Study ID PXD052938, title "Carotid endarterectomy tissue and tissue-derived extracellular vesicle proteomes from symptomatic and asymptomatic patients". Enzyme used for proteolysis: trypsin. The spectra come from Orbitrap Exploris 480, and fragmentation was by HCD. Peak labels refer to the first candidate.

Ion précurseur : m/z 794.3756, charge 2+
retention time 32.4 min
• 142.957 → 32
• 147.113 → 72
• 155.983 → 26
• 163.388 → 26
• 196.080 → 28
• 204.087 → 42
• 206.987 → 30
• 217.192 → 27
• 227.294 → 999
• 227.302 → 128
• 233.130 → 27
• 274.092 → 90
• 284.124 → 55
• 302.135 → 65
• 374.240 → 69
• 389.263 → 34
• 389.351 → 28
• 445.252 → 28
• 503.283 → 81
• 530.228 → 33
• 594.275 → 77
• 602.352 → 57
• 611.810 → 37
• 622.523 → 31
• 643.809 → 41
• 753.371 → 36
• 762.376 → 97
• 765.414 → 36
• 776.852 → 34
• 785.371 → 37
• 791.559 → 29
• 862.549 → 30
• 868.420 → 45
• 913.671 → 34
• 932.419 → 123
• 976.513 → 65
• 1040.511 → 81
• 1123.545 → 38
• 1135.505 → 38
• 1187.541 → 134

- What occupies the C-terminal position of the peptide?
  K, lysine.

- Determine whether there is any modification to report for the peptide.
  Yes, it has oxidation on M5 and oxidation on M6.

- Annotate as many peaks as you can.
  y1: 147.113
y3: 374.240
y4: 503.283
y5: 602.352
y6: 765.414
y8: 1040.511
y9: 1187.541
y9^2: 594.275
y10^2: 643.809
b3: 302.135
y8-CH4SO: 976.513
y9-CH4SO: 1123.545
y10-CH4SO^2: 611.810
b3-H2O: 284.124
b5-H2O: 530.228
p-CH4SO^2: 762.376
p-H2O^2: 785.371

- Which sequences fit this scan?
  #1 ATEVM(ox)M(ox)QYVENLK (prob. 99%)

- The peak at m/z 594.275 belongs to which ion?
  The peak at m/z 594.275 comes from y9^2, that is, the last 9 residues (MMQYVENLK), charge 2+.